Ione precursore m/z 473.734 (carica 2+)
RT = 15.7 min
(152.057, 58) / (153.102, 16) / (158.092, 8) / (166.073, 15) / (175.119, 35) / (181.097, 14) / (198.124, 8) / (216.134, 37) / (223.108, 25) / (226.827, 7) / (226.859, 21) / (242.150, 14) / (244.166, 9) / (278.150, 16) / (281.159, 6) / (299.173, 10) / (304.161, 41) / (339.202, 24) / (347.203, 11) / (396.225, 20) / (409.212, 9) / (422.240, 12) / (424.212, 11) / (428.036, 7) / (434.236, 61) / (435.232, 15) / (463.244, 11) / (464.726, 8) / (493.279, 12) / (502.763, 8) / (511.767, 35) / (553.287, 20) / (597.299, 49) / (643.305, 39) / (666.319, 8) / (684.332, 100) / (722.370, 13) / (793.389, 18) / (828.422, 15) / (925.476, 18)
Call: ERELDER - highly likely, 95%
Modified residues: none
Elemental formula: C37H63N13O16
Calculated monoisotopic mass: 945.4516 Da
Matched intensity: 16%
Bonds covered: 3 of 6
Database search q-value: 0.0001
Protein: Cytosol aminopeptidase (pepA, P68768)
Protein positions: 81-87
Precursor neutral mass: 945.453 Da
Annotation:
(152.057, 58) [?] / (153.102, 16) [?] / (158.092, 8) [y1-NH3] / (166.073, 15) [?] / (175.119, 35) [y1] / (181.097, 14) [?] / (198.124, 8) [?] / (216.134, 37) [?] / (223.108, 25) [?] / (226.827, 7) [?] / (226.859, 21) [?] / (242.150, 14) [?] / (244.166, 9) [?] / (278.150, 16) [?] / (281.159, 6) [?] / (299.173, 10) [?] / (304.161, 41) [y2] / (339.202, 24) [?] / (347.203, 11) [?] / (396.225, 20) [?] / (409.212, 9) [y6²⁺] / (422.240, 12) [?] / (424.212, 11) [?] / (428.036, 7) [?] / (434.236, 61) [?] / (435.232, 15) [?] / (463.244, 11) [?] / (464.726, 8) [precursor-H2O²⁺] / (493.279, 12) [?] / (502.763, 8) [?] / (511.767, 35) [?] / (553.287, 20) [?] / (597.299, 49) [?] / (643.305, 39) [b5] / (666.319, 8) [?] / (684.332, 100) [?] / (722.370, 13) [?] / (793.389, 18) [?] / (828.422, 15) [?] / (925.476, 18) [?]

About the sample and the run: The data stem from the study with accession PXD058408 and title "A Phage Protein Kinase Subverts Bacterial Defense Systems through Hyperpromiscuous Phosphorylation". The analysed material came from Escherichia coli. Recorded for this sample: material: cells. The peptides result from digestion with trypsin. Peptide fragmentation: HCD.